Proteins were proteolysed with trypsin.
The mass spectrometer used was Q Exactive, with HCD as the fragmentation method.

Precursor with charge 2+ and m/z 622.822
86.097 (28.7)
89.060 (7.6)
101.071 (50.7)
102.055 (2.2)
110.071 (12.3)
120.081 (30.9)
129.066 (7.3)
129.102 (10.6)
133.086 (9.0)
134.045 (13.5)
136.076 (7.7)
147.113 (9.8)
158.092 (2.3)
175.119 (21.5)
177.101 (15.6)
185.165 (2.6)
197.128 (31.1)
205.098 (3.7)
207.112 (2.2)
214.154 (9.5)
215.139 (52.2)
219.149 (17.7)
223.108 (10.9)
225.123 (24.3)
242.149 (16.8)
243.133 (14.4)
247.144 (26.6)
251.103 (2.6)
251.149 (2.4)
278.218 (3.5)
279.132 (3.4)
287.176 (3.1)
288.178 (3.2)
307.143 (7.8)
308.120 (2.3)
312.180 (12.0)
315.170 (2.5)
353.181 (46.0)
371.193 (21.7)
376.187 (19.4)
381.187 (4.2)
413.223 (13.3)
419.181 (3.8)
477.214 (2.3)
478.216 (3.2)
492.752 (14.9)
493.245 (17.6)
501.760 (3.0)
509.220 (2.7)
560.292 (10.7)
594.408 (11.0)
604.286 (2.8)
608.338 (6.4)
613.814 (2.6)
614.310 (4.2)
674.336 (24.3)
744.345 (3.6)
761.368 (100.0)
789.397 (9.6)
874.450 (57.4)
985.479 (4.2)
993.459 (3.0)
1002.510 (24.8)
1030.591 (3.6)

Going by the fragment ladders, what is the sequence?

Neutral mass 1243.629 Da (precursor m/z 622.822, 2+).

Beginning at water plus a proton (19.018), read the y ions from the C-terminus:
y1 175.119: +156.101 = R
y2 312.180: +137.061 = H
y3 413.223: +101.043 = T
y4 560.292: +147.069 = F
y5 674.336: +114.044 = N
y6 761.368: +87.032 = S
y7 874.450: +113.082 = L/I
y8 1002.510: +128.060 = Q
Difference between MH+ and the last y ion: 242.13 = perhaps E + L/I, or K + N (order unknown)

b series, N-terminal end first, starting from the mass of a proton (1.007):
b2 243.133: +242.126 = perhaps E + L/I, or K + N (order unknown)
b3 371.193: +128.060 = Q

Reading, N- to C-terminus: <242.126>QLSNFTHR (unresolved stretches are given as masses). L stands for leucine or isoleucine, which have the same mass.

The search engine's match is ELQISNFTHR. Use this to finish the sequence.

242.126 Da is EL, whose residues add up to 242.127.
Its calculated mass is 1243.631 Da, and the precursor gives 1243.629.

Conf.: near certain
Interpreted peaks: 86.097: L/I immonium | 101.071: Q immonium | 102.055: a1 | 110.071: H immonium | 120.081: F immonium | 158.092: y1-NH3 | 175.119: y1 | 214.154: int(LQ-CO) | 215.139: a2 | 225.123: b2-H2O | 242.149: int(LQ) | 243.133: b2 | 312.180: y2 | 353.181: b3-H2O | 371.193: b3 | 381.187: y6(2+) | 413.223: y3 | 492.752: y8-H2O(2+) | 493.245: y8-NH3(2+) | 501.760: y8(2+) | 560.292: y4 | 613.814: prec-H2O(2+) | 614.310: prec-NH3(2+) | 674.336: y5 | 744.345: y6-NH3 | 761.368: y6 | 874.450: y7 | 985.479: y8-NH3 | 1002.510: y8